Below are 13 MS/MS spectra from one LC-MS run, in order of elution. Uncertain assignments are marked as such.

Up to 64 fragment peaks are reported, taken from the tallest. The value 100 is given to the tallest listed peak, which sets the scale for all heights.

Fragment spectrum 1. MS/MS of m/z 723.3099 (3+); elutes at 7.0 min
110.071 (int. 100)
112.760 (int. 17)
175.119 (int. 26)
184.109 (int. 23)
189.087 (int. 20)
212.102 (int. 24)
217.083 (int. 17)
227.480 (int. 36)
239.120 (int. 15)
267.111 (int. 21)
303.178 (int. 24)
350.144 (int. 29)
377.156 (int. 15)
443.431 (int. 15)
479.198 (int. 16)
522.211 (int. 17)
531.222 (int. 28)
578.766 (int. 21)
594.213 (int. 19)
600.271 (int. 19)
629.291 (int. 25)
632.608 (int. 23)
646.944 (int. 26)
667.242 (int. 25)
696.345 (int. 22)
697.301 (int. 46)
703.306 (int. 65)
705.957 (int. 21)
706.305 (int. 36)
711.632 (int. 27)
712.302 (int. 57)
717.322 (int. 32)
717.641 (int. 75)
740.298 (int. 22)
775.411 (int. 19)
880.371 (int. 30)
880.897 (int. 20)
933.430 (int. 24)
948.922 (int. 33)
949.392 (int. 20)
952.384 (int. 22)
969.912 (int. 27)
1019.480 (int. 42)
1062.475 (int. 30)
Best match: QTHEDEQTHEDEQTR(cit)QR 70%
Assigned peaks:
110.071  imm H
175.119  y1+
212.102  b2-H2O+
267.111  internal-HE
303.178  y2+
350.144  b3-NH3+
479.198  b4-NH3+
594.213  b5-NH3+
600.271  y9++
646.944  y15+++
667.242  b11-NH3++
706.305  y11-NH3++
717.322  prec-H2O+++
717.641  prec-NH3+++
740.298  b6+
933.430  y7+
969.912  y15++
1062.475  y8+

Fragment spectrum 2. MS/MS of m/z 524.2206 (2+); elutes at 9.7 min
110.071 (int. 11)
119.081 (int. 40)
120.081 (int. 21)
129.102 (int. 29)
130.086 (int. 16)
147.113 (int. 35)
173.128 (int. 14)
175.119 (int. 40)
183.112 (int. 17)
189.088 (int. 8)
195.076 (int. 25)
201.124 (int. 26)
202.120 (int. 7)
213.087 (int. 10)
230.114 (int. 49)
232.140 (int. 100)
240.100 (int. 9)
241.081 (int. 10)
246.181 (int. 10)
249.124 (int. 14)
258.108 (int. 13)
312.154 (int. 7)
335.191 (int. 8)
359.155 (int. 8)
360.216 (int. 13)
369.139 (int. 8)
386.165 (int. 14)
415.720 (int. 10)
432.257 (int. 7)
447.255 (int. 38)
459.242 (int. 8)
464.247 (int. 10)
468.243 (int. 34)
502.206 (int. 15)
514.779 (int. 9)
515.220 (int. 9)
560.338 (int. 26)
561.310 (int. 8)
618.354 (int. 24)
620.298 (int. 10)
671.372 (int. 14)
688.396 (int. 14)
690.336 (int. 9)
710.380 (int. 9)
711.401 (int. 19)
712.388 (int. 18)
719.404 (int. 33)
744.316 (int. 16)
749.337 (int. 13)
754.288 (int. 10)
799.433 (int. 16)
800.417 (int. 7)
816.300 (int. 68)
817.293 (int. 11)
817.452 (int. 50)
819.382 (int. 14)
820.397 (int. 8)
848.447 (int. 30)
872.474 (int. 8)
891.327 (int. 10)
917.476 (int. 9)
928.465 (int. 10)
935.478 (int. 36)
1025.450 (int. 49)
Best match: FEETTADGR plus a sodium ion in place of a proton (+21.982 Da), site not determined 90%
Protein match: Fatty acid-binding protein 5 (FABP5, P55052)
Protein positions: 73-81
Taxon: Bos taurus
Assigned peaks:
120.081  imm F
175.119  y1+
232.140  y2+
515.220  prec-H2O++
620.298  y6+
749.337  y7+
816.300  b7+

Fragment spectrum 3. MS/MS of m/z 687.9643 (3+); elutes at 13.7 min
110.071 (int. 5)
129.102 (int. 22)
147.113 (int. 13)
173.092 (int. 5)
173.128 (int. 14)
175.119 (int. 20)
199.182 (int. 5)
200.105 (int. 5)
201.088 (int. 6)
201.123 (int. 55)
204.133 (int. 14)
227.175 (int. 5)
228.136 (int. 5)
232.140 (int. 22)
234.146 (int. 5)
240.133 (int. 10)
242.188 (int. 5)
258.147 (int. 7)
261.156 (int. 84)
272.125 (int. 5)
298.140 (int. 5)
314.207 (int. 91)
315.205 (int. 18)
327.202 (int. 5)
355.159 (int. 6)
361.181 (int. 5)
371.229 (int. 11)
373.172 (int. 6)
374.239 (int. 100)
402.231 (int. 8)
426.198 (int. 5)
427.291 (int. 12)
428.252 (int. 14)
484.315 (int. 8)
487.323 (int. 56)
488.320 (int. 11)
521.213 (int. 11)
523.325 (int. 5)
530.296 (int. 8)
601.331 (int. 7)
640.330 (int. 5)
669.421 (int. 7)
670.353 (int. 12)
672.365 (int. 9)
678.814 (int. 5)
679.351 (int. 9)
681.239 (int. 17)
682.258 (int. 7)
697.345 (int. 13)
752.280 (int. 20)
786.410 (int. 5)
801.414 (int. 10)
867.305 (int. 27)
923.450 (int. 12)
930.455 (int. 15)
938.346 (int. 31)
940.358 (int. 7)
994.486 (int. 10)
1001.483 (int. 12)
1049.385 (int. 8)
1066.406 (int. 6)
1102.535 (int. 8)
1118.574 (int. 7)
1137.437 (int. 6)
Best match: IKADPDGPEAQADAC(cam)C(cam)GER picked at isotope +2 99%
Molecular formula: C81H130N26O33S2
Calculated mass: 2058.8735 Da
Explained intensity: 24%
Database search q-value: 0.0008
Protein match: H/ACA ribonucleoprotein complex subunit 2 (NHP2, Q5E950)
Protein positions: 4-22
Taxon: Bos taurus
Assigned peaks:
175.119  y1+
242.188  b2+
298.140  internal-PEA
355.159  internal-GPEA
361.181  y3+
426.198  internal-PEAQ
428.252  b4+
521.213  y4+
640.330  b6+
679.351  b7-H2O+
681.239  y5+
697.345  b7+
752.280  y6+
867.305  y7+
923.450  b9+
938.346  y8+
994.486  b10+
1049.385  y9-NH3+
1066.406  y9+
1137.437  y10+

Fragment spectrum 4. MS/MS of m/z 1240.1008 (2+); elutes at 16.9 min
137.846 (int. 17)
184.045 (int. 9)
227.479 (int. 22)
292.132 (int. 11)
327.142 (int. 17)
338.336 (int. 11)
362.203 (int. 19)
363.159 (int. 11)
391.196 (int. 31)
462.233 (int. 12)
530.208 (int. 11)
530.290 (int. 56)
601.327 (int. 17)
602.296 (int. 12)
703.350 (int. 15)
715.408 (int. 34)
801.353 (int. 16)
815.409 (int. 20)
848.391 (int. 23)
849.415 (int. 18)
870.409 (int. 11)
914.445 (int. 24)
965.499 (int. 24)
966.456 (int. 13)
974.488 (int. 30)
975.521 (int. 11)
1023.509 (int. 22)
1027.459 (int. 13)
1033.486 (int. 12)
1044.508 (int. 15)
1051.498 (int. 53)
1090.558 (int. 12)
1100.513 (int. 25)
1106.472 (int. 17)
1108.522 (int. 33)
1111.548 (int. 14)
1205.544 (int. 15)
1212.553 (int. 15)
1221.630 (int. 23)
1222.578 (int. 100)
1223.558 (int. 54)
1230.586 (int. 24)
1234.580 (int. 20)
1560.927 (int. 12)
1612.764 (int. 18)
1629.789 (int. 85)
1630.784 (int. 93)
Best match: VYQASATQPQGLKEESC(cam)APASQK picked at isotope +1 90%
Molecular formula: C104H168N30O38S
Calculated mass: 2477.1857 Da
Explained intensity: 47%
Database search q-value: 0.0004
Protein match: A-kinase anchoring protein 1 (AKAP1, E1BMU6)
Protein positions: 311-333
Taxon: Bos taurus
Assigned peaks:
362.203  y3+
391.196  b3+
462.233  b4+
530.290  y5+
601.327  y6+
602.296  b6-H2O+
703.350  b7-H2O+
815.409  y15++
848.391  y8+
849.415  b8+
870.409  y16-H2O++
966.456  b18-NH3++
1044.508  y20++
1106.472  y10+
1108.522  y21++
1230.586  prec-H2O++
1234.580  y11+
1612.764  b15-H2O+
1629.789  y15+
1630.784  b15+

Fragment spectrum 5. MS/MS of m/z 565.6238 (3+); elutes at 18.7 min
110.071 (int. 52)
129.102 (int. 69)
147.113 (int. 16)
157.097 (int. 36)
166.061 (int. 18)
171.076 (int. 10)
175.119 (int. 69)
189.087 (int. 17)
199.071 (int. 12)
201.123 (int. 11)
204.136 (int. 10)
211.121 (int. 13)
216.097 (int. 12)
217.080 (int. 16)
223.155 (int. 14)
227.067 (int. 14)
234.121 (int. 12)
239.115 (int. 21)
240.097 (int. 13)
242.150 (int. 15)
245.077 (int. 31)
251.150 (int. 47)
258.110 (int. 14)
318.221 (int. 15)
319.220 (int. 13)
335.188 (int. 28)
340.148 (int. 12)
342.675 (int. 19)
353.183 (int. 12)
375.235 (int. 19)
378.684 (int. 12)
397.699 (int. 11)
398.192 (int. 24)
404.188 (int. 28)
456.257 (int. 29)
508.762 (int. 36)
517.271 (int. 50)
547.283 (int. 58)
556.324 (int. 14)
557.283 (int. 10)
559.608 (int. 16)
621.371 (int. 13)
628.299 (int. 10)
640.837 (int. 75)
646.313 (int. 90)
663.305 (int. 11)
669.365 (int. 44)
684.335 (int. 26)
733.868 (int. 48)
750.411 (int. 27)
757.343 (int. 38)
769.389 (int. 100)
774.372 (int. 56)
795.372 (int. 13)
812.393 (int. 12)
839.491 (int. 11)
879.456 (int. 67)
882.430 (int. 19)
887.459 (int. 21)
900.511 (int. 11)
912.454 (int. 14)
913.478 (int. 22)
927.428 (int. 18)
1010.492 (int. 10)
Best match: GGIGEQNEKLWSFTK picked at isotope +1 35%
Assigned peaks:
129.102  y1-H2O+
147.113  y1+
559.608  prec-NH3+++
640.837  y10++
733.868  y12++
774.372  b14++

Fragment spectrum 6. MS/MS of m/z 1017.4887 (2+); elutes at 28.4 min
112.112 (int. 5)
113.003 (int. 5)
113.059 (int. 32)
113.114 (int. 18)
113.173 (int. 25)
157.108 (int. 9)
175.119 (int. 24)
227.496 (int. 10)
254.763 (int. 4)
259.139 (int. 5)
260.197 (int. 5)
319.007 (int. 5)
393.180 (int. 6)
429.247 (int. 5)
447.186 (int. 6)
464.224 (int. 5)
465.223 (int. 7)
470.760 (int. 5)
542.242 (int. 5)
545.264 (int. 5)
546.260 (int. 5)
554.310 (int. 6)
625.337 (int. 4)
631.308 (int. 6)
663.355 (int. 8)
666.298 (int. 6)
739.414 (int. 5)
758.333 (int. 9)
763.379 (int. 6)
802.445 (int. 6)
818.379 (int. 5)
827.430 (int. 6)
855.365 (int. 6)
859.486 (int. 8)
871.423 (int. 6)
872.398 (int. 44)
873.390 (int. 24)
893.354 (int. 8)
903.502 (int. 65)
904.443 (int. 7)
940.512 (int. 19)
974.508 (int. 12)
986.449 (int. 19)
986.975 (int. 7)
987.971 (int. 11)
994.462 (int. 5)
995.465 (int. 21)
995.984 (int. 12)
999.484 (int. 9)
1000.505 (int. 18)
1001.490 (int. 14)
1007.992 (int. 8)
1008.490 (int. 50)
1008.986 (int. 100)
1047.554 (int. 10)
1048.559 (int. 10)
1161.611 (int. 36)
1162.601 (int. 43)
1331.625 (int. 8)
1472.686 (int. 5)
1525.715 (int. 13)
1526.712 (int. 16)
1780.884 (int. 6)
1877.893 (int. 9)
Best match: RPTEIC(cam)DNPQ(deam)FITGGATR 75%
Assigned peaks:
157.108  y1-H2O+
175.119  y1+
259.139  y2-NH3+
542.242  b9++
545.264  y6-NH3+
855.365  b7-NH3+
872.398  b7+
986.449  b8+
1008.490  prec-H2O++
1008.986  prec-NH3++
1048.559  y10+
1162.601  y11+
1472.686  b12+
1877.893  y17+

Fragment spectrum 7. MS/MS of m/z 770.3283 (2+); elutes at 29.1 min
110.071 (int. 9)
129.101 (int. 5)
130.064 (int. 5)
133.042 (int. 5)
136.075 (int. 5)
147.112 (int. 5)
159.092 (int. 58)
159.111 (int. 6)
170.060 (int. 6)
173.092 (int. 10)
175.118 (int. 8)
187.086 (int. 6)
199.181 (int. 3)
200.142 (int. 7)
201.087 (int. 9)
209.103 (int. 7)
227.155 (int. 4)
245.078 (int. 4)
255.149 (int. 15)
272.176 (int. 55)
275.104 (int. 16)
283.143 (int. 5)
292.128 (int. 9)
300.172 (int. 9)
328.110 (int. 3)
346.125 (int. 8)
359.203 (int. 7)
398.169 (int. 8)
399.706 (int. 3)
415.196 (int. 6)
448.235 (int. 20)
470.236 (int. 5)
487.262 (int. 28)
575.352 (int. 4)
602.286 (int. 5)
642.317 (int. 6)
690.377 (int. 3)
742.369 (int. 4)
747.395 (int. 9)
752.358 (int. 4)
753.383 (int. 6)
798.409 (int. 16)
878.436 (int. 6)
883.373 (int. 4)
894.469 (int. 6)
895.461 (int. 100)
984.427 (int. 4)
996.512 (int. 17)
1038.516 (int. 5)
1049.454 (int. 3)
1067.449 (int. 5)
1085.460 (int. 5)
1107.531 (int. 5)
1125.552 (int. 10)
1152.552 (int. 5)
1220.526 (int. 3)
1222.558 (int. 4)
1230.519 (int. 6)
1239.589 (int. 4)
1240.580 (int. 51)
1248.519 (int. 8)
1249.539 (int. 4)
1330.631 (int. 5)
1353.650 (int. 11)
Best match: AEC(cam)SLQGHTTYWS 50%
Assigned peaks:
110.071  imm H
133.042  imm C(cam)
136.075  imm Y
159.092  imm W
173.092  a2+
201.087  b2+
292.128  y2+
883.373  b8+
984.427  b9+
1067.449  b10-H2O+
1085.460  b10+
1220.526  a11+
1230.519  b11-H2O+
1248.519  b11+

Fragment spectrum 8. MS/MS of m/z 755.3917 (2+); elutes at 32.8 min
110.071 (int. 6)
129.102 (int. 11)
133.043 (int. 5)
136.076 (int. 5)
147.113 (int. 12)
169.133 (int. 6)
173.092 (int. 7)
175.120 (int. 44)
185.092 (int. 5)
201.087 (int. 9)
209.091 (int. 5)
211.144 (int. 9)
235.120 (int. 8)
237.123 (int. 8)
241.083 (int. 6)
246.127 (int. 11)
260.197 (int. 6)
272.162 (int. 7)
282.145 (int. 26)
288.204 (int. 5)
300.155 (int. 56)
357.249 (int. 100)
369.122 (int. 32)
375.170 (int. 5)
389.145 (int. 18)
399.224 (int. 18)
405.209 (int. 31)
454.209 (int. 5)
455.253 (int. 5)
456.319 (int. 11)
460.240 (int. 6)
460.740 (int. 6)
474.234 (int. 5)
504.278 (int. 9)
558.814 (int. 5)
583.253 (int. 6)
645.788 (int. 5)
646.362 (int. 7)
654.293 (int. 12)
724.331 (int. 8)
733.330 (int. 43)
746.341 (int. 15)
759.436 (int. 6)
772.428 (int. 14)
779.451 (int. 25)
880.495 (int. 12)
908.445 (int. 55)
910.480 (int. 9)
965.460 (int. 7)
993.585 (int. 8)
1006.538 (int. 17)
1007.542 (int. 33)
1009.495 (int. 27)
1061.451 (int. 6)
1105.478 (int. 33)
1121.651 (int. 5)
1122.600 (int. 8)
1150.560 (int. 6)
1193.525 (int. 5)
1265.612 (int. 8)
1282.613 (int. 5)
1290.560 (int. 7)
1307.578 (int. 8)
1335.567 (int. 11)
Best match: EEEGALTPLLSHGR picked at isotope +1 70%
Assigned peaks:
110.071  imm H
175.120  y1+
241.083  b2-H2O+
779.451  y7+
880.495  y8+
993.585  y9+
1121.651  y11+

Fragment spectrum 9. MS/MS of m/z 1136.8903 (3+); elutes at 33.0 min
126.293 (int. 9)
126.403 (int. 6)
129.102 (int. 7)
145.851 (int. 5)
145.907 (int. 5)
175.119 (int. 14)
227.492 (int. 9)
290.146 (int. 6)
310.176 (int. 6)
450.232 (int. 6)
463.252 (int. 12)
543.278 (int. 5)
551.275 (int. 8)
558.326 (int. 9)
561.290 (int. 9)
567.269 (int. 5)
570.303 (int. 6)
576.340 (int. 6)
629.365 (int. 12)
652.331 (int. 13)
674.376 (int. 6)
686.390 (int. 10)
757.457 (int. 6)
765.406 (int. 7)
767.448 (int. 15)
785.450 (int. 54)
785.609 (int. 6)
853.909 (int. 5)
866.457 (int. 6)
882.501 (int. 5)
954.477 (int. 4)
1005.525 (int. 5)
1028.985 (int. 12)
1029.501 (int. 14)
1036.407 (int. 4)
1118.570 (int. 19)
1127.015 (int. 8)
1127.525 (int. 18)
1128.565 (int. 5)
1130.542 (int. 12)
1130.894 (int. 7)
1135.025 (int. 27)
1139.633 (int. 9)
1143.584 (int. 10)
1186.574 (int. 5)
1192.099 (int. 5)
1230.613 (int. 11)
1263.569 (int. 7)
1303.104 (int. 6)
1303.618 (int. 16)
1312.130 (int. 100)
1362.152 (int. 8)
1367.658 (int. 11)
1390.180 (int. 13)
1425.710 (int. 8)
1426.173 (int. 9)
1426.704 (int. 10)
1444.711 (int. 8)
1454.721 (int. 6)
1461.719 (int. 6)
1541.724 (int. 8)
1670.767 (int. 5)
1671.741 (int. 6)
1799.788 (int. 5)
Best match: KTVASAAGVPGSLPDSGLEESSHSNYTITTSSTR picked at isotope +1 99%
Molecular formula: C142H231N41O56
Calculated mass: 3406.6488 Da
Explained intensity: 64%
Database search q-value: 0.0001
Protein match: Desmoglein 2 (DSG2, A0AAA9RYG1)
Protein positions: 1224-1257
Taxon: Bos taurus
Assigned peaks:
175.119  y1+
450.232  y4+
551.275  y5+
558.326  b6+
629.365  b7+
652.331  y6+
686.390  b8+
757.457  a9+
765.406  y7+
767.448  b9-H2O+
785.450  b9+
866.457  y8+
882.501  b10+
1028.985  y19++
1029.501  y9+
1130.542  prec-H2O+++
1130.894  prec-NH3+++
1135.025  y21++
1139.633  b13+
1143.584  y10+
1230.613  y11+
1263.569  y24++
1303.104  y25-H2O++
1303.618  y25-NH3++
1312.130  y25++
1367.658  y12+
1390.180  y27++
1541.724  y14+
1670.767  y15+
1799.788  y16+

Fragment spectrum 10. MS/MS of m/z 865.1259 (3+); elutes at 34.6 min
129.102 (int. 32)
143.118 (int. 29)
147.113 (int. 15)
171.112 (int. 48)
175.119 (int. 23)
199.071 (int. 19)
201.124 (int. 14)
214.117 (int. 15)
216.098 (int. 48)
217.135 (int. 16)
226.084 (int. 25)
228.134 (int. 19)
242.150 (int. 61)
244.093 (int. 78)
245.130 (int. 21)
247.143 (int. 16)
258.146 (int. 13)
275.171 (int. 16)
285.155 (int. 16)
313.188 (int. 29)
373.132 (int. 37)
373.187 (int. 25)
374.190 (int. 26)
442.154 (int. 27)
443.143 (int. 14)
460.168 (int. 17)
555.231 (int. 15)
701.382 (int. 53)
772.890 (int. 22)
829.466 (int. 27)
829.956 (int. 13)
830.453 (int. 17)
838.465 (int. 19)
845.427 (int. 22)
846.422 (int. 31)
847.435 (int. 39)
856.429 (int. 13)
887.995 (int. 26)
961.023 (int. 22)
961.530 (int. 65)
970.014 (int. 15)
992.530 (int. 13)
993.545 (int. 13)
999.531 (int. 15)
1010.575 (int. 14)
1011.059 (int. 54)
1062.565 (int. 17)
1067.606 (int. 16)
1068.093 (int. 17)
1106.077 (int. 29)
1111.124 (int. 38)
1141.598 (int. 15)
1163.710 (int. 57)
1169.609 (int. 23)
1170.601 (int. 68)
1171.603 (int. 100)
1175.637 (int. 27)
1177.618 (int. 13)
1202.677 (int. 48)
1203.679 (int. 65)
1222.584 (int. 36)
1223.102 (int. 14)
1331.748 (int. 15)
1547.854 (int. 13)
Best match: NEESLVFVQTDKPIYKPEQ(deam)TVK 35%; NEESLVFVQ(deam)TDKPIYKPEQTVK 5%
Same sequence; the site is what is uncertain.
Assigned peaks (top candidate):
129.102  y1-H2O+
147.113  y1+
216.098  a2+
226.084  b2-H2O+
244.093  b2+
373.132  b3+
442.154  b4-H2O+
443.143  b4-NH3+
460.168  b4+
555.231  b5-H2O+
829.956  y14-NH3++
830.453  y7+
838.465  y14++
887.995  y15++
961.530  y16++
993.545  y8+
1011.059  y17++
1067.606  y18++
1111.124  y19++
1175.637  y20++
1203.679  y10+
1331.748  y11+
1547.854  y13+

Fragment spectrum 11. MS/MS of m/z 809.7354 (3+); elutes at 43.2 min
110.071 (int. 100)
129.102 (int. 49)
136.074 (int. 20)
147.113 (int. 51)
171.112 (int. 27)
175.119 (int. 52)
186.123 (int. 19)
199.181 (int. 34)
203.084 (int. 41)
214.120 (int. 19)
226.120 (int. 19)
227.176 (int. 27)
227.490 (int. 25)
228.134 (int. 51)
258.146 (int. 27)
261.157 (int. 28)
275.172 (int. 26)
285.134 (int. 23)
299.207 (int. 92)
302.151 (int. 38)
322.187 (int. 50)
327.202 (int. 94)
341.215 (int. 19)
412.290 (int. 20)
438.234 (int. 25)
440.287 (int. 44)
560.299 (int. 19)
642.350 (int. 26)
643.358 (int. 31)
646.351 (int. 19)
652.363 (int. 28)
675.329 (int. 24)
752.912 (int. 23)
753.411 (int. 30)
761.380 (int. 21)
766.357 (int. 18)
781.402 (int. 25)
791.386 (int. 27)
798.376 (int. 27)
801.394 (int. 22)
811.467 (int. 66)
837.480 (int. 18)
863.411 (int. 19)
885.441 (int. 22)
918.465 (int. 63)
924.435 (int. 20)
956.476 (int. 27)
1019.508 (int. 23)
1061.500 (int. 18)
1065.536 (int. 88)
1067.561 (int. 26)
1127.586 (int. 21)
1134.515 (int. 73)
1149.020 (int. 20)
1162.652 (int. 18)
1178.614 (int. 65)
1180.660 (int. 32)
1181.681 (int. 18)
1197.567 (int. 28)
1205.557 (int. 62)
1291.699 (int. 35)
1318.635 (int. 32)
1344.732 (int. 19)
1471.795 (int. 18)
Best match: ALHFEGVEIHSGFQSLN(deam)ADINK 55%
Assigned peaks:
110.071  imm H
129.102  y1-H2O+
147.113  y1+
261.157  y2+
322.187  b3+
438.234  y8++
560.299  y5+
675.329  y6+

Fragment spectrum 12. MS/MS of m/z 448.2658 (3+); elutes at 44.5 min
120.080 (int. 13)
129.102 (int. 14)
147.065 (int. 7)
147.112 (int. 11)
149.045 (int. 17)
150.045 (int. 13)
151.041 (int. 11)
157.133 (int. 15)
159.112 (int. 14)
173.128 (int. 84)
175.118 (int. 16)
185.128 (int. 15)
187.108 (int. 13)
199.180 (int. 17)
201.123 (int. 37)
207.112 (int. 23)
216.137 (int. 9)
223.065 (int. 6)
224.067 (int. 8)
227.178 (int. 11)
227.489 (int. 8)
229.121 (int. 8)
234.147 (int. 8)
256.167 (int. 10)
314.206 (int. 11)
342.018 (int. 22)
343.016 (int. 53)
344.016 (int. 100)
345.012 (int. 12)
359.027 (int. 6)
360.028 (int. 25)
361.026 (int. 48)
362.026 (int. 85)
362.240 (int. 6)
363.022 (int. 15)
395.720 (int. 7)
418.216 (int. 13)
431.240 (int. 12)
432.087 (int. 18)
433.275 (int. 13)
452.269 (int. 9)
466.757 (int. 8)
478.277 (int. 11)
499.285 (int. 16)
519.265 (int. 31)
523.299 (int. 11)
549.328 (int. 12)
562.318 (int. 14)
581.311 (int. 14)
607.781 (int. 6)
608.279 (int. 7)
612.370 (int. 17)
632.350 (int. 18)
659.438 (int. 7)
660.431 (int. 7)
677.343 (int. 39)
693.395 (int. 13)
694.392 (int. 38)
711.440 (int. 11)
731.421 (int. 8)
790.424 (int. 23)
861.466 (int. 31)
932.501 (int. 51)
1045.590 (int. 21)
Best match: LALIAAD(-h2o)YAVRGK 80%; KGDVVIVLTGWR 15%
The fragments do not clearly separate these candidates.
Assigned peaks (top candidate):
129.102  y1-H2O+
147.112  y1+
157.133  a2+
185.128  b2+
187.108  y2-NH3+
395.720  y7++
431.240  y8++
466.757  y9++
523.299  y10++
693.395  y6+
790.424  y7+
861.466  y8+
932.501  y9+
1045.590  y10+

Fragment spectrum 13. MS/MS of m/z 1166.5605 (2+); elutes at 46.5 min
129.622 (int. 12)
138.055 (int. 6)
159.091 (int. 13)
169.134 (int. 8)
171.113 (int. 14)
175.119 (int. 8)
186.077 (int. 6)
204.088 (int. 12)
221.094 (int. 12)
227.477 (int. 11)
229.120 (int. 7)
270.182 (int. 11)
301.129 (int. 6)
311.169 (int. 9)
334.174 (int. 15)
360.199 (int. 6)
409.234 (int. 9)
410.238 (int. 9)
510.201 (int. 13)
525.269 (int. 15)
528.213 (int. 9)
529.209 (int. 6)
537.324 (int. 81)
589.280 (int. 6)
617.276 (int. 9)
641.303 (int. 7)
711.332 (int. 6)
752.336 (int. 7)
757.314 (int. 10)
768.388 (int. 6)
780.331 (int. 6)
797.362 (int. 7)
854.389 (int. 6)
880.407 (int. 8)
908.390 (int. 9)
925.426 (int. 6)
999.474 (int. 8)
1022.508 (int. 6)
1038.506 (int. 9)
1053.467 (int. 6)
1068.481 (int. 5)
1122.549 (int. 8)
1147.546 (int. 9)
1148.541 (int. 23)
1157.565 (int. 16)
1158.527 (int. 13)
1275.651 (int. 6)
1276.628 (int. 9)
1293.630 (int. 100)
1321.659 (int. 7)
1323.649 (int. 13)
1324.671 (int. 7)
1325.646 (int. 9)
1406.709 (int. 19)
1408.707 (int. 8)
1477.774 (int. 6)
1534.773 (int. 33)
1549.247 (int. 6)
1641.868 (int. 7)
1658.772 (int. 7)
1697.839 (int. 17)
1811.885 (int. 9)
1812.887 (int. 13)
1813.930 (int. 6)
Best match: GYIWNYGALPQTWEDPHRK picked at isotope +1 99%
Molecular formula: C109H151N29O29
Calculated mass: 2330.1232 Da
Explained intensity: 56%
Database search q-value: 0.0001
Protein match: inorganic diphosphatase (PPA2, A0A3Q1LXA8)
Protein positions: 145-163
Taxon: Bos taurus
Assigned peaks:
159.091  imm W
221.094  b2+
301.129  internal-WN
334.174  b3+
410.238  internal-ALPQ
528.213  internal-WEDP
537.324  y4+
617.276  b5-NH3+
757.314  internal-PQTWED
780.331  b6-NH3+
797.362  b6+
854.389  b7+
908.390  b8-NH3+
925.426  b8+
999.474  y16++
1038.506  b9+
1157.565  prec-NH3++
1276.628  y10-NH3+
1293.630  y10+
1406.709  y11+
1477.774  y12+
1534.773  y13+
1697.839  y14+
1811.885  y15+
1812.887  y15+ isotope

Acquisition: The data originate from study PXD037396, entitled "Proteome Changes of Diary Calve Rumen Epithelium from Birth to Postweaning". The sample derives from Bos taurus. The study follows how the rumen epithelium of dairy calves changes in protein make-up from birth to after weaning. Male Holstein calves were sampled at day 0, 30, 60 and 90 of age, five per age. Their rumen epithelium was profiled by label-free shotgun proteomics. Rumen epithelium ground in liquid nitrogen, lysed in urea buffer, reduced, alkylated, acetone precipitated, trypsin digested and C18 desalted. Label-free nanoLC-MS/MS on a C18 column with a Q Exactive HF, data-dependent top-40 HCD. Recorded for this sample: strain: Holstein; material: rumen epithelium. Enzyme used for proteolysis: trypsin. The measurements used Q Exactive HF as the mass spectrometer and HCD for fragmentation.